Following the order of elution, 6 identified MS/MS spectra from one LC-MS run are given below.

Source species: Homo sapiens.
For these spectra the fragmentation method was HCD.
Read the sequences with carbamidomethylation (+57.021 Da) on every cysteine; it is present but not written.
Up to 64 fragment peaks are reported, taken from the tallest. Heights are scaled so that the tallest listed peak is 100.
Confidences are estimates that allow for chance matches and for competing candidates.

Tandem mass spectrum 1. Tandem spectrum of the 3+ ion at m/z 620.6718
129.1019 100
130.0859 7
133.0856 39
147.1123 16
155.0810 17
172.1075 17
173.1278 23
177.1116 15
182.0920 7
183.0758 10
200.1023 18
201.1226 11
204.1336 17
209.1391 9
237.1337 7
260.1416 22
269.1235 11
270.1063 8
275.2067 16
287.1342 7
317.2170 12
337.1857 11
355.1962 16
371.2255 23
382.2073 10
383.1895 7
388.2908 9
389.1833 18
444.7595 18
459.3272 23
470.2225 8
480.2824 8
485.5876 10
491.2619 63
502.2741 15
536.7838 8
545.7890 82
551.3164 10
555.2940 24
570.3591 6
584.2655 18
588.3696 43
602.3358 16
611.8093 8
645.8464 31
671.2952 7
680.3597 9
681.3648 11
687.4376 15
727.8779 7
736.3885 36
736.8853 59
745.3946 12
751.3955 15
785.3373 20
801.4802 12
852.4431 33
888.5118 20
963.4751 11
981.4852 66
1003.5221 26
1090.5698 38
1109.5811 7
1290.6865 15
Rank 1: (ac)-ISKQASLSDSNVEALKK [fairly confident]; alternatively ISK(ac)QASLSDSNVEALKK [doubtful]
The fragments leave the site open.
Intensity explained: 57%
Cleavages seen: 14 of 16
Source protein: Acetyl-coenzyme A thioesterase (ACOT12, Q8WYK0)
Order taken from the database: I1-K3
Peak annotations under the best match: 147.1123: y1, 275.2067: y2, 388.2908: y3, 459.3272: y4, 588.3696: y5, 687.4376: y6, 801.4802: y7, 888.5118: y8, 444.7595: y8²⁺, 502.2741: y9²⁺, 1090.5698: y10, 545.7890: y10²⁺, 602.3358: y11²⁺, 1290.6865: y12, 645.8464: y12²⁺, 681.3648: y13²⁺, 745.3946: y14²⁺, 371.2255: b3, 129.1019: y1-H2O, 130.0859: y1-NH3, 570.3591: y5-H2O, 536.7838: y10-H2O²⁺, 736.3885: y14-H2O²⁺, 736.8853: y14-NH3²⁺, 177.1116: b3-H2O²⁺, 172.1075: int(QA-CO), 173.1278: int(SL-CO), 200.1023: int(QA), 201.1226: int(SL), 269.1235: int(QAS-H2O), 287.1342: int(QAS)

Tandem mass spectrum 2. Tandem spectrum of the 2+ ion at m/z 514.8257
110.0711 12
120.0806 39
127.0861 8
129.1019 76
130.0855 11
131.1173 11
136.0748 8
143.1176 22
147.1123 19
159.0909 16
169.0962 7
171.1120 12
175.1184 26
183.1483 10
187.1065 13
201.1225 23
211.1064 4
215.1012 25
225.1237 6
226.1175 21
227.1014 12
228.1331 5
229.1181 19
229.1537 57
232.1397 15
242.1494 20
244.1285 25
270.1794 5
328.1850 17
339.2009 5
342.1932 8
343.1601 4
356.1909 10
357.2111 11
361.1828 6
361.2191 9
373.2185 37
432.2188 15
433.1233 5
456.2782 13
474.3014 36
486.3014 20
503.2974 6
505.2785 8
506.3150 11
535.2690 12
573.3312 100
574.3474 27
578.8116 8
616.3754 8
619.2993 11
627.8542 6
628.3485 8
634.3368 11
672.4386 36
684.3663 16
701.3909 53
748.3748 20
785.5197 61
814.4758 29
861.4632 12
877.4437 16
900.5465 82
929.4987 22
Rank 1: KDLVVLVSR [confident]
Intensity explained: 28%
Cleavages seen: 7 of 8
Source protein: Acetyl-coenzyme A thioesterase (ACOT12, Q8WYK0)
Order taken from the database: V7-S8
Peak annotations: 175.1184: y1, 361.2191: y3, 474.3014: y4, 672.4386: y6, 785.5197: y7, 900.5465: y8, 244.1285: b2, 357.2111: b3, 456.2782: b4, 226.1175: b2-H2O, 227.1014: b2-NH3, 339.2009: b3-H2O, 506.3150: p-NH3²⁺, 328.1850: int(DLV)

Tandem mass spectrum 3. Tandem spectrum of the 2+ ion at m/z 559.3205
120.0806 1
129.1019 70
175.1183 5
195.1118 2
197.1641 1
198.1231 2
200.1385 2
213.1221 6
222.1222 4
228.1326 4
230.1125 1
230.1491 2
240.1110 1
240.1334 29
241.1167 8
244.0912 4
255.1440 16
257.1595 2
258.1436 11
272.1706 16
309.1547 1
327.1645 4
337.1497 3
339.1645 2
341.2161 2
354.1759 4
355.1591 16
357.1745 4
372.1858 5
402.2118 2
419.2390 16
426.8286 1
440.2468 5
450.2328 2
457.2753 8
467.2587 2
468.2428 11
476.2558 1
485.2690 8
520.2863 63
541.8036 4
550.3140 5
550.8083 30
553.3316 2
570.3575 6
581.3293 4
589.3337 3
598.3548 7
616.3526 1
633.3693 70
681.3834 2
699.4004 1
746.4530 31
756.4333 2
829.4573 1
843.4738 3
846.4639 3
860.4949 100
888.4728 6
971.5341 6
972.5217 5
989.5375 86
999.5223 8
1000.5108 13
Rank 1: KENLITFPR [confident]
Intensity explained: 80%
Cleavages seen: 8 of 8
Source protein: Acetyl-coenzyme A thioesterase (ACOT12, Q8WYK0)
Order taken from the database: none
Peak annotations: 175.1183: y1, 272.1706: y2, 419.2390: y3, 520.2863: y4, 633.3693: y5, 746.4530: y6, 860.4949: y7, 989.5375: y8, 258.1436: b2, 372.1858: b3, 485.2690: b4, 598.3548: b5, 699.4004: b6, 846.4639: b7, 255.1440: y2-NH3, 402.2118: y3-NH3, 843.4738: y7-NH3, 971.5341: y8-H2O, 240.1334: b2-H2O, 241.1167: b2-NH3, 354.1759: b3-H2O, 355.1591: b3-NH3, 467.2587: b4-H2O, 468.2428: b4-NH3, 581.3293: b5-NH3, 681.3834: b6-H2O, 230.1491: a2, 457.2753: a4, 570.3575: a5, 550.3140: p-H2O²⁺, 550.8083: p-NH3²⁺, 200.1385: int(NL-CO), 228.1326: int(NL), 244.0912: int(EN), 339.1645: int(ENL-H2O), 341.2161: int(NLI), 357.1745: int(ENL), 120.0806: Imm-F

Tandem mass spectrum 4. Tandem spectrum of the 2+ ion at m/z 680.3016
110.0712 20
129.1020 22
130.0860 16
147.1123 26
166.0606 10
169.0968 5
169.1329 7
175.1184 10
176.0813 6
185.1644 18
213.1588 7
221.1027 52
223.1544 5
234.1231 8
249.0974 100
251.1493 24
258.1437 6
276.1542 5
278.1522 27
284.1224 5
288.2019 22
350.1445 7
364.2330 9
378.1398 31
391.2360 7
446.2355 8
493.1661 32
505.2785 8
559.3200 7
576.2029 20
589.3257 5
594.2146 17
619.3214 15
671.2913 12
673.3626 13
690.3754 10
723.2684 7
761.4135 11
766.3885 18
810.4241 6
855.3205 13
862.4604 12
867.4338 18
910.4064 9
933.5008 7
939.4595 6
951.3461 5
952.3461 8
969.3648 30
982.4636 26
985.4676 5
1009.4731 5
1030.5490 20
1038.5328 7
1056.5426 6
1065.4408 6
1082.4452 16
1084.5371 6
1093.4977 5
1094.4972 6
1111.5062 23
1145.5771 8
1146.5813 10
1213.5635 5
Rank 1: (pyro)-QHEDTFNNLMK [confident]
Intensity explained: 64%
Cleavages seen: 9 of 10
Source protein: Acetyl-coenzyme A thioesterase (ACOT12, Q8WYK0)
Order taken from the database: Q1-H2
Peak annotations: 147.1123: y1, 278.1522: y2, 391.2360: y3, 505.2785: y4, 619.3214: y5, 766.3885: y6, 867.4338: y7, 982.4636: y8, 1111.5062: y9, 249.0974: b2, 378.1398: b3, 493.1661: b4, 594.2146: b5, 855.3205: b7, 969.3648: b8, 1082.4452: b9, 129.1020: y1-H2O, 130.0860: y1-NH3, 1093.4977: y9-H2O, 576.2029: b5-H2O, 723.2684: b6-H2O, 952.3461: b8-NH3, 221.1027: a2, 350.1445: a3, 671.2913: p-H2O²⁺, 110.0712: Imm-H, 1094.4972: y9-H2O+i
Likely also present: VIDPATATSVDLR [z=2] - 175.1184: y1, 213.1588: b2, 288.2019: y2, 589.3257: y5, 690.3754: y6, 761.4135: y7, 862.4604: y8, 933.5008: y9, 1030.5490: y10, 1145.5771: y11

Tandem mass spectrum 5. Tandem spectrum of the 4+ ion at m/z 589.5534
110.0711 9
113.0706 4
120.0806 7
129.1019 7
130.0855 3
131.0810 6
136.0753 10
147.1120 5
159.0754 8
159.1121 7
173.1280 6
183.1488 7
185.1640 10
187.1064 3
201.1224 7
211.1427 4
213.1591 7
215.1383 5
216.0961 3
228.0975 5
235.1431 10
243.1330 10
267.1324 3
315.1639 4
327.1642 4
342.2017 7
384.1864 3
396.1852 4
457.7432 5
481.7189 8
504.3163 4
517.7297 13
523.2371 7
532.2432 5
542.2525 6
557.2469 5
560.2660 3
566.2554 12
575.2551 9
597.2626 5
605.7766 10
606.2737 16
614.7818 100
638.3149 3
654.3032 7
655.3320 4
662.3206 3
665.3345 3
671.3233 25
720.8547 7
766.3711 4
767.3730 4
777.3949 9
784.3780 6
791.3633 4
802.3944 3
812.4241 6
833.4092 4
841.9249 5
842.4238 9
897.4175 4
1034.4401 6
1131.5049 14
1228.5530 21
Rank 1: GTSVQSIELVLPPHANHHGNTF [fairly confident]
Intensity explained: 80%
Cleavages seen: 11 of 21
Source protein: Acetyl-coenzyme A thioesterase (ACOT12, Q8WYK0)
Order taken from the database: G1-T2, S3-S6, H14-H17, H18-N20, T21-F22
Peak annotations: 267.1324: y2, 575.2551: y5, 1034.4401: y9, 517.7297: y9²⁺, 1131.5049: y10, 566.2554: y10²⁺, 1228.5530: y11, 614.7818: y11²⁺, 671.3233: y12²⁺, 720.8547: y13²⁺, 777.3949: y14²⁺, 841.9249: y15²⁺, 159.0754: b2, 560.2660: b6, 802.3944: b8, 557.2469: y5-H2O, 605.7766: y11-H2O²⁺, 606.2737: y11-NH3²⁺, 662.3206: y12-H2O²⁺, 833.4092: y15-NH3²⁺, 228.0975: b3-H2O, 327.1642: b4-H2O, 542.2525: b6-H2O, 655.3320: b7-H2O, 784.3780: b8-H2O, 131.0810: a2, 159.1121: int(SV-CO), 173.1280: int(SI-CO), 183.1488: int(LP-CO), 185.1640: int(LV-CO), 187.1064: int(SV), 201.1224: int(SI), 211.1427: int(LP), 213.1591: int(LV), 215.1383: int(IE-CO), 216.0961: int(QS), 243.1330: int(IE), 315.1639: int(SVQ), 342.2017: int(ELV), 654.3032: int(PPHANH), 110.0711: Imm-H, 120.0806: Imm-F, 842.4238: y15²⁺+i

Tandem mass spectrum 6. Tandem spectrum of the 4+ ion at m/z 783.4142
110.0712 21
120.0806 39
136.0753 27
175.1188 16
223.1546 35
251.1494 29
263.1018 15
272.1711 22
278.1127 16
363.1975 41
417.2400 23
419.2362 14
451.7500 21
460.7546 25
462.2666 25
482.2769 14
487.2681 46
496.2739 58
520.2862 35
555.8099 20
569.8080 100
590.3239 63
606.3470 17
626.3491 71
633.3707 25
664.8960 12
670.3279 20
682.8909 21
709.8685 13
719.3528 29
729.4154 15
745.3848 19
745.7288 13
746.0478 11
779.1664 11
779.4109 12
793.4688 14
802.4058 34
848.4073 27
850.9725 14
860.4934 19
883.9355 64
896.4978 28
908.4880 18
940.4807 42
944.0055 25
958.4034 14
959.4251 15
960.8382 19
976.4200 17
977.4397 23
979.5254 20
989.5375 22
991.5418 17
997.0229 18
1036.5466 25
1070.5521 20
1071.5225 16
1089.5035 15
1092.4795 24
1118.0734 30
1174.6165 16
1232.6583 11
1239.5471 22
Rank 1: (ac)-GRGRHINSAFLIYNAADDKENLITFPR [fairly confident]
Intensity explained: 33%
Cleavages seen: 15 of 26
Source protein: Acetyl-coenzyme A thioesterase (ACOT12, Q8WYK0)
Order taken from the database: G1-A9, A16-D17, D18-K19, N21-L22
Peak annotations: 175.1188: y1, 272.1711: y2, 419.2362: y3, 520.2862: y4, 633.3707: y5, 860.4934: y7, 989.5375: y8, 1232.6583: y10, 709.8685: y12²⁺, 745.3848: y13²⁺, 802.4058: y14²⁺, 883.9355: y15²⁺, 940.4807: y16²⁺, 997.0229: y17²⁺, 1070.5521: y18²⁺, 223.1546: int(HI-CO), 251.1494: int(HI), 278.1127: int(YN), 110.0712: Imm-H, 120.0806: Imm-F, 136.0753: Imm-Y